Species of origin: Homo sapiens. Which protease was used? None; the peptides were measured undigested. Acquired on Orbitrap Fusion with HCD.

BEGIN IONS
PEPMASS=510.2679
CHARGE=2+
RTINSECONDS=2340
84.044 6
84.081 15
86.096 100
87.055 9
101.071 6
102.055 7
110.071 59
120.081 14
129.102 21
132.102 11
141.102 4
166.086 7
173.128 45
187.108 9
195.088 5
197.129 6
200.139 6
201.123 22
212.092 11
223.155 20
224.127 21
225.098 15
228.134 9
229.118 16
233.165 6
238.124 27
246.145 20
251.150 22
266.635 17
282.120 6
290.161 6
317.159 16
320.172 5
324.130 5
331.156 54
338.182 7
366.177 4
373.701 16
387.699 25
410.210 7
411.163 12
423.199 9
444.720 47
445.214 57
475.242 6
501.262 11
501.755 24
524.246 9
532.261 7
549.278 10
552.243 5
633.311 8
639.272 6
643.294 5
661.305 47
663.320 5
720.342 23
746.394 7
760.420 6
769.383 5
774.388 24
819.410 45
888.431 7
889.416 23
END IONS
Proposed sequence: HLSHGEINL
Match probability: 0.99
Intensity explained: 66% | Backbone bonds with an ion: 7 of 8 | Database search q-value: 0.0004 | Protein's organism: Homo sapiens | Neutral mass: 1018.521 Da | Order not fixed by the main ion series: H1-L2
Assignments:
  84.044 imm E-H2O
  86.096 imm L/I
  87.055 imm N
  102.055 imm E
  110.071 imm H
  132.102 y1
  173.128 internal LS-CO
  195.088 internal HG
  201.123 internal LS
  223.155 a2
  225.098 internal SH
  228.134 y2-H2O
  229.118 y2-NH3
  238.124 b4^2
  246.145 y2
  251.150 b2
  266.635 b5^2
  282.120 internal SHG
  320.172 b3-H2O
  324.130 internal HGE
  331.156 b6^2
  338.182 b3
  387.699 b7^2
  411.163 internal SHGE
  444.720 b8^2
  475.242 b4
  501.262 parent-H2O^2
  501.755 parent-NH3^2
  532.261 b5
  633.311 a6
  643.294 b6-H2O
  661.305 b6
  746.394 a7
  769.383 y7
  774.388 b7
  888.431 b8